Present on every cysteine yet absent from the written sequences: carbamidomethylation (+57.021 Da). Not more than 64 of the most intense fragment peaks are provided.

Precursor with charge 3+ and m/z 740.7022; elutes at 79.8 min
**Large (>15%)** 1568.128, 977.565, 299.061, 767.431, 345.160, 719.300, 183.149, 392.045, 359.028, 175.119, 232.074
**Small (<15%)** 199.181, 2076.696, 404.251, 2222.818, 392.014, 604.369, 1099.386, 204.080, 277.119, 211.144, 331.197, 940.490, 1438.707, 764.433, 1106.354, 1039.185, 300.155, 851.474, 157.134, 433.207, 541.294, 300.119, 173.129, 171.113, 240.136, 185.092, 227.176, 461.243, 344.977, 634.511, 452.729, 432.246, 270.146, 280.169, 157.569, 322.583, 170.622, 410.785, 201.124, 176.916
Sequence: CALSTADFFETPLYSLSIGK - 90%
Molecular formula: C101H154N22O32S; Calculated mass: 2219.0820 Da; Error: +1.2 ppm; Matched intensity: 30%; Backbone bonds with an ion: 7 of 19; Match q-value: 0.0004; Protein's organism: Schistosoma mansoni; Stretches of unproven order: C1-A2, S4-D7, F8-T11, P12-L13, S15-L16, S17-K20
Annotated peaks:
404.251,y4
604.369,y6
767.431,y7
977.565,y9
232.074,b2
345.160,b3
719.300,b7
432.246,y8-NH3²⁺
204.080,a2
461.243,int. PLYS

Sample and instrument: The sample was prepared from Schistosoma mansoni. Sample conditions: material: esophageal fragment; time: adult, 45 days after mouse infection. The protease used was trypsin.